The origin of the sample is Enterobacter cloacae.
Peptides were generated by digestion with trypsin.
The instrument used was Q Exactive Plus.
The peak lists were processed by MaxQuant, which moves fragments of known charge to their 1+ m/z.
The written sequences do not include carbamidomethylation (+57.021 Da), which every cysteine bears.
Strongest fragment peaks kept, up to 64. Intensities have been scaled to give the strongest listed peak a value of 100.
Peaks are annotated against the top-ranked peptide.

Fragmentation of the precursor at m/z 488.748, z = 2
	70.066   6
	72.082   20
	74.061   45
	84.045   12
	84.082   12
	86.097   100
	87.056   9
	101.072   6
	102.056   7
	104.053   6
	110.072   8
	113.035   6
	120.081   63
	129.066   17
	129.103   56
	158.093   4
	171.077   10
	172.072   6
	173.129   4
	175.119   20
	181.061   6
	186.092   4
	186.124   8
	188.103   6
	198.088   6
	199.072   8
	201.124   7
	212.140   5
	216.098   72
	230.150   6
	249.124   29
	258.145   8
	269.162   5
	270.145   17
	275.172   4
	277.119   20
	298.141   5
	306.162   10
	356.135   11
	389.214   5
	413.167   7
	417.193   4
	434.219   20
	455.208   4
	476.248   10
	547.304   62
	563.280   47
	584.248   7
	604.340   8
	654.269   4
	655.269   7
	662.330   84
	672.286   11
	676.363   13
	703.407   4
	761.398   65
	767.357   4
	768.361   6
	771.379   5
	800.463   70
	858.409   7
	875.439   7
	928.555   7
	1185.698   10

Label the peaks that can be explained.
175.119 (y1 +R), 306.162 (y2 +M), 434.219 (y3 +Q), 547.304 (y4 +L), 662.330 (y5 +D), 761.398 (y6 +V), 875.439 (y7 +N), 216.098 (b2 +TN), 158.093 (y1-NH3), 417.193 (y3-NH3), 858.409 (y7-NH3), 198.088 (b2-H2O), 199.072 (b2-NH3), 298.141 (b3-NH3), 413.167 (b4-NH3), 74.061 (a1), 188.103 (a2), 72.082 (immonium V), 84.045 (immonium Q-NH3), 86.097 (immonium L/I), 87.056 (immonium N), 101.072 (immonium Q), 104.053 (immonium M)

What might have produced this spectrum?
TNVDLQMR (near certain, 99%)

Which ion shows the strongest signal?
The peak at m/z 86.097 comes from immonium L/I, that is, the immonium ion of leucine or isoleucine.

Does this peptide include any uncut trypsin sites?
No.

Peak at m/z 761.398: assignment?
The peak at m/z 761.398 is y6: the last 6 residues (VDLQMR), charge 1+.

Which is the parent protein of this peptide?
Biotin carboxylase (accC, A0A144GKI1), residues 416 to 423 (shared; other genes: 1).